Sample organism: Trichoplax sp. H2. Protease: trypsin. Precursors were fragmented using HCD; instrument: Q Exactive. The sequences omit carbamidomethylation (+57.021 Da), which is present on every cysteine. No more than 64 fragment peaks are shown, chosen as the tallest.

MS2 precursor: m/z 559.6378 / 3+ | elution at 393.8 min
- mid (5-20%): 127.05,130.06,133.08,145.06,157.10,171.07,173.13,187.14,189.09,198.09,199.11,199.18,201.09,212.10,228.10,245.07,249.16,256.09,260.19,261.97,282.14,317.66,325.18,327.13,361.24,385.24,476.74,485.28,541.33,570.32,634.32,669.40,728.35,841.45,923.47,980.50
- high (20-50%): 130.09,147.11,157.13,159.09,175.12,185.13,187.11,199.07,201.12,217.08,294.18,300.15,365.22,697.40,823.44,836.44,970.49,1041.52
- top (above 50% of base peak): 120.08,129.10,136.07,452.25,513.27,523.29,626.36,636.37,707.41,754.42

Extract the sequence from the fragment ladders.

Precursor record: m/z 559.6378 | charge 3+ | neutral mass 1675.892 Da.

y fragments, read from the C-terminus, starting with one water and one proton (19.018):
y1 147.11: +128.09 = K
y2 294.18: +147.07 = F
y3 365.22: +71.04 = A
y4 452.25: +87.03 = S
y5 523.29: +71.04 = A
y6 636.37: +113.08 = L/I
y7 707.41: +71.04 = A
y8 836.44: +129.03 = E
y9 923.47: +87.03 = S
y10 980.50: +57.03 = G
Delta mass, final y ion to intact peptide (MH+): 696.40 = an unread stretch

b-ion series, N-terminus onward, starting at 1.007 (a proton):
b(n) 513.27: +512.26 = an unread stretch
b(n) 626.36: +113.09 = L/I
b(n) 697.40: +71.04 = A
b(n) 754.42: +57.02 = G
b(n) 841.45: +87.03 = S
b(n) 970.49: +129.04 = E
b(n) 1041.52: +71.03 = A

What the steps support is {512.26}LAGSEALASAFK; they leave the rest open. L stands for leucine or isoleucine, which have the same mass.

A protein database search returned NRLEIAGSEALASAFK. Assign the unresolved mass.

Gap 512.26 -> NRLE (512.271)
The peptide's calculated mass is 1675.889 Da.

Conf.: very strong, 99%
Annotated peaks: y1+ +K (147.11), y2+ +F (294.18), y3+ +A (365.22), y4+ +S (452.25), y5+ +A (523.29), y6+ +L (636.37), y7+ +A (707.41), y8+ +E (836.44), y9+ +S (923.47), y10+ +G (980.50), b4+ (513.27), b5+ +I (626.36), b6+ +A (697.40), b7+ +G (754.42), b8+ +S (841.45), b9+ +E (970.49), b10+ +A (1041.52), y1-H2O+ (129.10), y1-NH3+ (130.09), b8-H2O+ (823.44), b9-H2O++ (476.74), a4+ (485.28), a6+ (669.40), int. GS-H2O (127.05), int. GS (145.06), int. IA-CO (157.13), int. IA (185.13), int. SE-CO (189.09), int. SE-H2O (199.07), int. EA (201.09), int. SE (217.08), immonium F (120.08)